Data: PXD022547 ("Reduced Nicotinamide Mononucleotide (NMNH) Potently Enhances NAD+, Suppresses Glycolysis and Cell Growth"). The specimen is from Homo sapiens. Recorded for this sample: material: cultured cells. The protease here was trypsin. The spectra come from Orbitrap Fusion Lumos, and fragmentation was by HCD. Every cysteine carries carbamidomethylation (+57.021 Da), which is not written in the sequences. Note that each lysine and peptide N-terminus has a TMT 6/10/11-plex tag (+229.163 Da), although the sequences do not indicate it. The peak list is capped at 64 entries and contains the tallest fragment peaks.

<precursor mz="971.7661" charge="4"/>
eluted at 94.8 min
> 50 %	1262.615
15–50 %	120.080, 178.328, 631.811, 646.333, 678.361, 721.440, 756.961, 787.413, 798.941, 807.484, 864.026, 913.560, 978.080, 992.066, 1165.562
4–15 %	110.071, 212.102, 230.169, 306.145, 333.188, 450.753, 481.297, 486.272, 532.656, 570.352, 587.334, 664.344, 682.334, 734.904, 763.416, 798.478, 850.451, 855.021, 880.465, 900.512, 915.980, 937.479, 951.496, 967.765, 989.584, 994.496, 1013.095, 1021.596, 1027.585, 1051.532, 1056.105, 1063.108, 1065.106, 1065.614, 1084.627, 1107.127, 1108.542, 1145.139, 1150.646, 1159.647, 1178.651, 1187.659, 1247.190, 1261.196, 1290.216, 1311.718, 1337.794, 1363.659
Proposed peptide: SGNVAELALKATLVESSTSGFTPGGGGSSVSMIASR (confidence 99%)
Modifications: only the fixed ones | Molecular formula: C160[13C]8H281N43[15N]2O57S | Calculated monoisotopic mass: 3883.0403 Da | Intensity explained: 70% | Bonds covered: 22 of 35 | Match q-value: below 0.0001 | Protein: Nuclear autoantigenic sperm protein (NASP, P49321) | Taxon: Homo sapiens | Residues whose order the peaks leave open: S1-V4, A5-E6, L7-L9, T18-G20, S31-I33, A34-R36
Labelled peaks: y14 at 1262.615, y14²⁺ at 631.811, y6-H2O at 646.333, b13²⁺ at 864.026, b14²⁺ at 913.560, b12²⁺ at 807.484, b10²⁺ at 721.440, b15²⁺ at 978.080, y13 at 1165.562, b6 at 787.413, b11²⁺ at 756.961, imm F at 120.080, b16²⁺ at 1021.596, b20²⁺ at 1187.659, y6 at 664.344, y12 at 1108.542, intact tag at 230.169, y15 at 1363.659, b18-NH3²⁺ at 1107.127, b17²⁺+i at 1065.614, y10 at 994.496, b17-H2O²⁺ at 1056.105, b13-H2O²⁺ at 855.021, b21²⁺ at 1261.196, b4 at 587.334, y3 at 333.188, y9 at 937.479, b22²⁺ at 1311.718, y15²⁺ at 682.334, b19-NH3²⁺ at 1150.646, b20-H2O²⁺ at 1178.651, b9 at 1084.627, b12-H2O²⁺ at 798.478, y8 at 850.451, internal-PGG at 212.102, y7 at 763.416, internal-GFT at 306.145, b17²⁺ at 1065.106